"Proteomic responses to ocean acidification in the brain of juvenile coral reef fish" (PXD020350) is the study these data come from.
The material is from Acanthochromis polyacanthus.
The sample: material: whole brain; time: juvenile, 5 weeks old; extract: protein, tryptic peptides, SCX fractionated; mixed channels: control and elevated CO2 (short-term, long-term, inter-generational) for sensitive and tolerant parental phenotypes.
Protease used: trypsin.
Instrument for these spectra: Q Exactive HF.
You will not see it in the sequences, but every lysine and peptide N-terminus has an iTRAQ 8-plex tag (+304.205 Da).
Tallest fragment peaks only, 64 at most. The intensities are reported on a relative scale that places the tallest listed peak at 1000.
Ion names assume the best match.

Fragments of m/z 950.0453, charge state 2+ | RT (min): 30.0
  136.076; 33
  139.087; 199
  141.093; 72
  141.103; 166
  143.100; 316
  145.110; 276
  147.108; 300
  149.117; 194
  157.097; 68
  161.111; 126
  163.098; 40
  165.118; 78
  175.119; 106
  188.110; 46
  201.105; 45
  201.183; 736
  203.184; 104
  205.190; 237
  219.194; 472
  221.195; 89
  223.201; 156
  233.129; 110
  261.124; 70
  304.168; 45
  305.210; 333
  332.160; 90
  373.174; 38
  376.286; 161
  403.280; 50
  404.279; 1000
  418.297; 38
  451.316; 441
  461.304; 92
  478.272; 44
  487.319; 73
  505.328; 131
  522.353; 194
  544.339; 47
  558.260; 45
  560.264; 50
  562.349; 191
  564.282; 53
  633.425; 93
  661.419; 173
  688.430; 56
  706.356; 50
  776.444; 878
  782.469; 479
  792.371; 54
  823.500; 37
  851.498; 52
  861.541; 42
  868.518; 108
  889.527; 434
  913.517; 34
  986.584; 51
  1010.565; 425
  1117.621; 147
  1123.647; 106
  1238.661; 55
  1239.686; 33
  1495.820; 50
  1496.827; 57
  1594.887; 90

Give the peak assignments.
y1 +K at 451.316, y2 +A at 522.353, y4 +PY at 782.469, y5 +M at 913.517, y6 +P at 1010.565, y7 +I at 1123.647, y8 +D at 1238.661, y11 +TGV at 1495.820, b1 +V at 404.279, b2 +T at 505.328, b3 +G at 562.349, b4 +V at 661.419, b5 +D at 776.444, b6 +I at 889.527, b7 +P at 986.584, b8 +M at 1117.621, b2-H2O at 487.319, b3-H2O at 544.339, a1 at 376.286, a4 at 633.425, internal GV at 157.097, internal PY-CO at 233.129, internal PY at 261.124, internal PYA at 332.160, imm Y at 136.076, cleaved tag at 305.210, y11 isotope at 1496.827

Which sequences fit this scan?
* VTGVDIPMPYAK [99%]

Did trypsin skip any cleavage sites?
There are none.

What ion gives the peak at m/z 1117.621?
The ion b8 gives the peak at m/z 1117.621; it corresponds to the first 8 residues (VTGVDIPM), charge 1+.

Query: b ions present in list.
b1, b2, b3, b4, b5, b6, b7 and b8.

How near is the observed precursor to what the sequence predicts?
Computed m/z 950.0471, giving -1.9 ppm error.